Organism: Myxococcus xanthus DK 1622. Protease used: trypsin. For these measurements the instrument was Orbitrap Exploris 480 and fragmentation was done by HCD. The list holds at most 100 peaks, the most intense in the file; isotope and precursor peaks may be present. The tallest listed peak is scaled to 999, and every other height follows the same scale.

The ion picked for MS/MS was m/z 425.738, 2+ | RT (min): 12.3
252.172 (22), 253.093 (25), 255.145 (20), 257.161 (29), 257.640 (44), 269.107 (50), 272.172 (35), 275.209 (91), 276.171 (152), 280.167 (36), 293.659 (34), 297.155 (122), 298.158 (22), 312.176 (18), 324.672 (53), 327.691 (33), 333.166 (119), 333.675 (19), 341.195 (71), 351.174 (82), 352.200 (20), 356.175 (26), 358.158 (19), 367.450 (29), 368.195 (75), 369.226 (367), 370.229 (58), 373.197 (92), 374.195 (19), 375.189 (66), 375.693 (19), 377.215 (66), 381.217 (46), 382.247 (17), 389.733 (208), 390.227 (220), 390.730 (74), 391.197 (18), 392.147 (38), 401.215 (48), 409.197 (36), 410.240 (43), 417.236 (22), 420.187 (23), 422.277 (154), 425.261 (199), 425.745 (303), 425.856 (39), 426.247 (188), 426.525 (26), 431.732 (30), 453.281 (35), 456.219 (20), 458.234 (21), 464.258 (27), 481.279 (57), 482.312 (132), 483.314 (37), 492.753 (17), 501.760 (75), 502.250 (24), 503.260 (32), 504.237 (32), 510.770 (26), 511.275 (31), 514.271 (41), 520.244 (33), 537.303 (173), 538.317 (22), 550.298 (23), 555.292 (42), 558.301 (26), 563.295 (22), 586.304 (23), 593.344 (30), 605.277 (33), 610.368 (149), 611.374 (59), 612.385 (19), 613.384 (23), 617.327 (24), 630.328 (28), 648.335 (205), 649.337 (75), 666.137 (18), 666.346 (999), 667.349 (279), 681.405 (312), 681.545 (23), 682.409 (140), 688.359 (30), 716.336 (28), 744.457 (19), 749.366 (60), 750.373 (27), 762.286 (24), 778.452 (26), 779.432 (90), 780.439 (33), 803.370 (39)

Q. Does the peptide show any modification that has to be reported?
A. No reportable modification.

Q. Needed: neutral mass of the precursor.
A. 849.461 Da, found by subtracting 1.00728 from the m/z and multiplying the difference by 2.

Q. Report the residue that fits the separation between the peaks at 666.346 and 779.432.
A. The peaks are 113.086 apart, matching leucine or isoleucine (L/I) with residue mass 113.084.

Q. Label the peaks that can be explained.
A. y2 at 275.209, y3 at 422.277, y4 at 537.303, y5 at 666.346, y5++ at 333.675, y6 at 779.432, y5-H2O at 648.335, y5-H2O++ at 324.672, y6-H2O++ at 381.217, int(DFK) at 391.197, int(EDF) at 392.147, int(EDFK) at 520.244, y5-H2O iso1 at 649.337, y5 iso1 at 667.349, y6 iso1 at 780.439

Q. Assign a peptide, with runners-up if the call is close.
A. AIEDFKK (98%)

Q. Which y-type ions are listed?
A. y2, y3, y4, y5 and y6.

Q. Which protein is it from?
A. Iron-sulfur cluster assembly scaffold protein IscU (iscU, Q1D2G5), residues 117 to 123.